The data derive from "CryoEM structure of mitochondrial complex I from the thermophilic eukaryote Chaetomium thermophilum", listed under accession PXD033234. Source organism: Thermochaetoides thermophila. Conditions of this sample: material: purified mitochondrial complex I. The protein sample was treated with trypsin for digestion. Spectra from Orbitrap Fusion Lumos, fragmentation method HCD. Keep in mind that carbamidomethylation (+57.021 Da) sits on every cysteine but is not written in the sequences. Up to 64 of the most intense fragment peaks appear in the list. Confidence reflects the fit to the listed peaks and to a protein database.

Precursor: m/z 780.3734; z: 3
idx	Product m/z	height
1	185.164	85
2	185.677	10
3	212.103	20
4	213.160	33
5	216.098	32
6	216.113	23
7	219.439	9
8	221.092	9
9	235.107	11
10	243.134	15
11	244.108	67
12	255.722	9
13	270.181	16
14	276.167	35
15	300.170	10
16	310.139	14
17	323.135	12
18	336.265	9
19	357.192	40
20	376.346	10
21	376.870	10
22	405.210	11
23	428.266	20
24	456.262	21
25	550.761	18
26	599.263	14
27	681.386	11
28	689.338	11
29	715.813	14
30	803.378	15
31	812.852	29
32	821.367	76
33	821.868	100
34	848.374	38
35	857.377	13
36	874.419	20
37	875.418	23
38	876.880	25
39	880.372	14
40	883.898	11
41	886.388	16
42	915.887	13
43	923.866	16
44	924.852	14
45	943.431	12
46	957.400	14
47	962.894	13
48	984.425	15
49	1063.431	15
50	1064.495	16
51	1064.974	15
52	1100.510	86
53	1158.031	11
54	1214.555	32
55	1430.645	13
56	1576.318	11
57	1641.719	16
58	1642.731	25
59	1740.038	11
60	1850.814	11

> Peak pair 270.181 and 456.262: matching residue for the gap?
That is a gap of 186.081, so it matches tryptophan (W) (residue mass 186.079).

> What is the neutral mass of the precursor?
It comes to 2338.098 Da, via (m/z − 1.00728) × 3.

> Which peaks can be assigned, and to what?
a2 (185.164), internal PN (212.103), b2 (213.160), internal GW-CO (216.113), internal IE (243.134), internal GW (244.108), b3 (270.181), y2 (276.167), internal WI (300.170), internal IGW (357.192), y3 (405.210), a4 (428.266), b4 (456.262), y9^2 (550.761), y10-NH3^2 (599.263), y5 (689.338), y12^2 (715.813), y6 (803.378), y14-NH3^2 (812.852), y14^2 (821.367), y14^2+i (821.868), y7 (874.419), y15-H2O^2 (876.880), y9 (1100.510), y10 (1214.555), y14 (1641.719), y14+i (1642.731)

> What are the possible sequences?
VIGWIEPNSENPEANHFETR 99%

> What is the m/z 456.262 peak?
The peak at m/z 456.262 belongs to b4, i.e. the first 4 residues (VIGW), charge 1+.

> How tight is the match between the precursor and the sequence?
theoretical_mz=780.3732; error=+0.2 ppm.

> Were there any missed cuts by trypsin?
No missed cleavages.